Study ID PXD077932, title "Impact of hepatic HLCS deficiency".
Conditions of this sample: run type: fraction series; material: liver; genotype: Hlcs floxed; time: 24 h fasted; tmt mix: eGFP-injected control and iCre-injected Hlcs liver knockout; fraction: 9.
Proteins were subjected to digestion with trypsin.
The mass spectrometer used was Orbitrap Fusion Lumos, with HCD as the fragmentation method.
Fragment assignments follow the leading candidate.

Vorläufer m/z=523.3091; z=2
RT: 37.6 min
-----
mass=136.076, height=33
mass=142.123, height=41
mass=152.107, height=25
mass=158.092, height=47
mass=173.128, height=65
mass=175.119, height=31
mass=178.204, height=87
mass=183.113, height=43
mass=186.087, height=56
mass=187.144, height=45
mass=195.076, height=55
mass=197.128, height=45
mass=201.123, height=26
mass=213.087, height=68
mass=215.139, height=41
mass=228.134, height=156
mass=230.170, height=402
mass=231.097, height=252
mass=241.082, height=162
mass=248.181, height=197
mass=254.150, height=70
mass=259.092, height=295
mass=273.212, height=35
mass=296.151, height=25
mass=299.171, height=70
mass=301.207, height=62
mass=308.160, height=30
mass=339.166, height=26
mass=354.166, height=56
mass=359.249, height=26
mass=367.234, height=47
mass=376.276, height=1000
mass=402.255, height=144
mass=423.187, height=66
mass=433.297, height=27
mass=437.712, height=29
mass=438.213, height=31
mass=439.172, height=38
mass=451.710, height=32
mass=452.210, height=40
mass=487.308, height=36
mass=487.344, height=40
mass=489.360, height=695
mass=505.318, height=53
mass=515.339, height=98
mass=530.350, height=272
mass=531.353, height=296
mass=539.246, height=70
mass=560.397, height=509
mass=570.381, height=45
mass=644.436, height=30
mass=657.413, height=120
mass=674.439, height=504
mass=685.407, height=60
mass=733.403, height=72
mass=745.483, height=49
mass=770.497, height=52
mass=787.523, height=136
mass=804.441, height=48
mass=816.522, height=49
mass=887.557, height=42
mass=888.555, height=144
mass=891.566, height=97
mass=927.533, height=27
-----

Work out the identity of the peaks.
y1 +K[TMT6plex] 376.276, y2 +L 489.360, y3 +A 560.397, y4 +N 674.439, y5 +L 787.523, b2 +EE 259.092, y1-NH3 359.249, y4-NH3 657.413, y5-NH3 770.497, b2-H2O 241.082, b3-H2O 354.166, b5-H2O 539.246, a2 231.097, int. NA-CO 158.092, int. NA 186.087, int. LN 228.134, int. LNA 299.171, tag ion 230.170

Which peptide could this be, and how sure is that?
EELNALK[TMT6plex], confident, 99%

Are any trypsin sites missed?
No missed cleavages.

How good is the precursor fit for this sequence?
The deviation from the calculated m/z of 523.3082 is +1.8 ppm.